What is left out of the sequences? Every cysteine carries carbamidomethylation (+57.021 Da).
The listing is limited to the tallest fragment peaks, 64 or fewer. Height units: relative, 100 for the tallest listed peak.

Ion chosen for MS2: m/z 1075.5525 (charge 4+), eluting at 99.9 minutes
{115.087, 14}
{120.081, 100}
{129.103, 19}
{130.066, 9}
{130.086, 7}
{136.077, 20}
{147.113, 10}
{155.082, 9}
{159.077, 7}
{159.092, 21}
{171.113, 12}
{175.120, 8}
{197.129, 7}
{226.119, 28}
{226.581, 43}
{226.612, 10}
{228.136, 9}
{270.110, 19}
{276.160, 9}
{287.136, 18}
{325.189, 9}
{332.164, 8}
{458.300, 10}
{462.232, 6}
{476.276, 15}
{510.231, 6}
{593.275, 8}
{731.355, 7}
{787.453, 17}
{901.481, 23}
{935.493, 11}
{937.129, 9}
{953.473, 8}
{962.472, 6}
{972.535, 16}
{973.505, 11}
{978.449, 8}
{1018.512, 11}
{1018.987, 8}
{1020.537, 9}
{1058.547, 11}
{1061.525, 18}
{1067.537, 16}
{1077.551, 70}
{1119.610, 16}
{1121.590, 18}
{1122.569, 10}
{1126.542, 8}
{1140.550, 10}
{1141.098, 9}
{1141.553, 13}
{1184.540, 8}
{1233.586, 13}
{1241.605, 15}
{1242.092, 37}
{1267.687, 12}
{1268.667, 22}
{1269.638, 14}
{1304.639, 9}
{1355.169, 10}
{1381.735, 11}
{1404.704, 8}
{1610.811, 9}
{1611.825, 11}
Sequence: R[Deamidated]NDTM[Oxidation]ELTVTDIEKLEQVFSDPQVLNFFANPTITVEK (45%); RN[Deamidated]DTM[Oxidation]ELTVTDIEKLEQVFSDPQVLNFFANPTITVEK (25%); RNDTM[Oxidation]ELTVTDIEKLEQVFSDPQVLNFFANPTITVEK picked at isotope +1 (5%)
Fragment matches, assuming the first:
147.113,y1 +K
276.160,y2 +E
476.276,y4 +TV
787.453,y7 +PTI
972.535,y9 +AN
1119.610,y10 +F
1611.825,y28 2+
953.473,b16 2+
1140.550,b19 2+ +QVF
1241.605,b21 2+ +SD
129.103,y1-H2O
130.086,y1-NH3
130.066,y2-NH3 2+
325.189,internal PQV
120.081,imm F

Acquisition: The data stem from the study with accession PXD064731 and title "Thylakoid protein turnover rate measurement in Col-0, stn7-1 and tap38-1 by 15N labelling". Sample origin: Arabidopsis thaliana. Peptides were produced with trypsin as the protease. Peptides were fragmented with HCD and the spectra were recorded on Orbitrap Exploris 240.